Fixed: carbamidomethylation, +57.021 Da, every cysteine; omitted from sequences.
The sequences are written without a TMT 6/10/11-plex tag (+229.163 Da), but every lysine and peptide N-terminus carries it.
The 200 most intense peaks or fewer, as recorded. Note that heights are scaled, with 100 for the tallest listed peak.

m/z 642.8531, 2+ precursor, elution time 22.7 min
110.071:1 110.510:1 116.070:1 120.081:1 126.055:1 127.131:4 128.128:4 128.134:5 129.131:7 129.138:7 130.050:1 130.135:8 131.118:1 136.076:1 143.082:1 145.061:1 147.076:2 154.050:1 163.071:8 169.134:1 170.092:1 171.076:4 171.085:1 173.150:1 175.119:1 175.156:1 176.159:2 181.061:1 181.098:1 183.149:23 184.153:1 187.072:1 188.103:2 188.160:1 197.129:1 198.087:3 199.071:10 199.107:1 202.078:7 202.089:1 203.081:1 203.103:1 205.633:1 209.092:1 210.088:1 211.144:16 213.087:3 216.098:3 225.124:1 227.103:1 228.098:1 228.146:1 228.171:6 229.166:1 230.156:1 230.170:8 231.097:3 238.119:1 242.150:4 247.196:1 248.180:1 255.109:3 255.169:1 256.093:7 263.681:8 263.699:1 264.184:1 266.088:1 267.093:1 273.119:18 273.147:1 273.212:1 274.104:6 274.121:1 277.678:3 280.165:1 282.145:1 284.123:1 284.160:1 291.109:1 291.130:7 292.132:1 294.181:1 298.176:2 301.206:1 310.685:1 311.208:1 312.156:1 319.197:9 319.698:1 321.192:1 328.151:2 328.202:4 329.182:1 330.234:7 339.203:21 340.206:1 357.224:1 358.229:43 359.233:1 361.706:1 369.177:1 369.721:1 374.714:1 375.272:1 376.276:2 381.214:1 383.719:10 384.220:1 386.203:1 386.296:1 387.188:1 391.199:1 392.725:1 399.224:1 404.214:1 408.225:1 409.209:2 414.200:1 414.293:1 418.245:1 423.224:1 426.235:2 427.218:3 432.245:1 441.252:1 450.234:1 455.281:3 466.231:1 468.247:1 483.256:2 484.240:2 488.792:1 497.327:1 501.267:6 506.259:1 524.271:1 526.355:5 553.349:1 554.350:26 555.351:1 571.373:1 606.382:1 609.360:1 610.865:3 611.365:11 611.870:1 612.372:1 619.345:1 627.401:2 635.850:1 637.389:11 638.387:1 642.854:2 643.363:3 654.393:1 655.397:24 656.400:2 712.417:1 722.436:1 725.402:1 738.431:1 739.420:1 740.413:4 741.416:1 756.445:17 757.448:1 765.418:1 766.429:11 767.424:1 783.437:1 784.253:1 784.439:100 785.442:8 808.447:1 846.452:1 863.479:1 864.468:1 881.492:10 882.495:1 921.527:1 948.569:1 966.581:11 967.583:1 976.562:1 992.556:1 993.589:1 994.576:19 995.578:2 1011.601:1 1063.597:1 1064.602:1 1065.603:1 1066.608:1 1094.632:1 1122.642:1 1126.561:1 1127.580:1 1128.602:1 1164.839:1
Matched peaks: y2 = 163.071, y3 = 291.130, y4 = 404.214, y5 = 501.267, b1 = 358.229, b2 = 455.281, b3 = 554.350, b4 = 655.397, b5 = 784.439, b6 = 881.492, b7 = 994.576, b8 = 1122.642, y2-H2O = 145.061, y3-H2O = 273.119, y3-NH3 = 274.104, y4-H2O = 386.203, y4-NH3 = 387.188, y5-H2O = 483.256, y5-NH3 = 484.240, b4-H2O = 637.389, b5-H2O = 766.429, b6-H2O = 863.479, b6-NH3 = 864.468, b7-H2O = 976.562, a1 = 330.234, a3 = 526.355, a4 = 627.401, a5 = 756.445, a7 = 966.581, precursor^2 = 642.854, int PV-CO = 169.134, int PL-CO = 183.149, int QS-CO = 188.103, int PV = 197.129, int QS-H2O = 198.087, int EP-CO = 199.107, int TE-CO = 203.103, int EP-H2O = 209.092, int PL = 211.144, int TE-H2O = 213.087, int QS = 216.098, int EP = 227.103, int TE = 231.097, int LQ = 242.150, int PVT-H2O = 280.165, int PVT = 298.176, int TEP = 328.151, int LQS = 329.182, int PLQ = 339.203, int PLQS = 426.235, int PVTE = 427.218, int EPLQ = 468.247, int PVTEP = 524.271, cleaved tag = 230.170, reporter ion = 127.131, reporter ion = 128.128, reporter ion = 128.134, reporter ion = 129.131, reporter ion = 129.138, reporter ion = 130.135, int PL-CO+i = 184.153, y3+i = 292.132, int PLQ+i = 340.206, b1+i = 359.233, b3+i = 555.351, b4-H2O+i = 638.387, b4+i = 656.400, a5+i = 757.448, b5+i = 785.442, b6+i = 882.495, a7+i = 967.583, b7+i = 995.578
Proposed sequence: QPVTEPLQSG
Confidence: almost certain
Modified residues: only the fixed ones
Calculated mass: 1283.6924 Da
Precursor error: -0.6 ppm
Share of listed intensity explained: 75%
Order not shown by the fragments: S9-G10

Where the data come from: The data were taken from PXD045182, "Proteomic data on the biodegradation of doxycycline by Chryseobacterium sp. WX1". Biological source: Chryseobacterium sp. P567. Sample details: strain: WX1; material: cells; time: 24 h; medium: doxycycline degradation medium. The digesting enzyme was trypsin. The measurements used Orbitrap Exploris 480 as the mass spectrometer and HCD for fragmentation.